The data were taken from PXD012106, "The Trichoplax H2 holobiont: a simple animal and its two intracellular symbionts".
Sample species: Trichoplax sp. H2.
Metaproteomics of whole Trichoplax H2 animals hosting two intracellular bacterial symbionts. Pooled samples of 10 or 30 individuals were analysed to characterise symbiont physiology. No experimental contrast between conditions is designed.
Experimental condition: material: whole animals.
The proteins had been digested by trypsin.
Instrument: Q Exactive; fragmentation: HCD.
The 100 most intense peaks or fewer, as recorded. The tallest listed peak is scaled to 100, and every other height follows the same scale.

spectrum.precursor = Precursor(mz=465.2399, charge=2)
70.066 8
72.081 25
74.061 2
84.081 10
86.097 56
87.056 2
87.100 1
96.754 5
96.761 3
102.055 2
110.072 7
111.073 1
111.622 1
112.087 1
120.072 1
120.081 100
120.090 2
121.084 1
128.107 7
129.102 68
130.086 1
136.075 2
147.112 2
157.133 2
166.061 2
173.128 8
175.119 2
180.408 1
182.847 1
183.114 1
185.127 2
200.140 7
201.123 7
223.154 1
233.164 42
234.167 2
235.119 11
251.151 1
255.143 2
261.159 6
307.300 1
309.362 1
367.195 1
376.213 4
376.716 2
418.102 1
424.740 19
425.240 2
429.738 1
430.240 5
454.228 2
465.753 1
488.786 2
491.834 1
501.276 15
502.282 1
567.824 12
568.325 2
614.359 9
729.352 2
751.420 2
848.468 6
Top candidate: VTFQSYGK
Assignment confidence: high, 90%
Modified residues: none | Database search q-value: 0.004 | Protein match: Acetyl-CoA carboxylase (TRIADDRAFT_22916, B3RSH2) | Neutral mass: 928.465 Da | Residues whose order the peaks leave open: V1-T2, F3-Q4, Y6-G7
Fragment ions:
  72.081 immonium V
  74.061 immonium T
  84.081 immonium K-NH3
  120.081 immonium F
  121.084 immonium F iso1
  129.102 y1-H2O
  130.086 y1-NH3
  136.075 immonium Y
  147.112 y1
  173.128 a2
  183.114 b2-H2O
  201.123 b2
  367.195 y3
  454.228 y4
  729.352 y6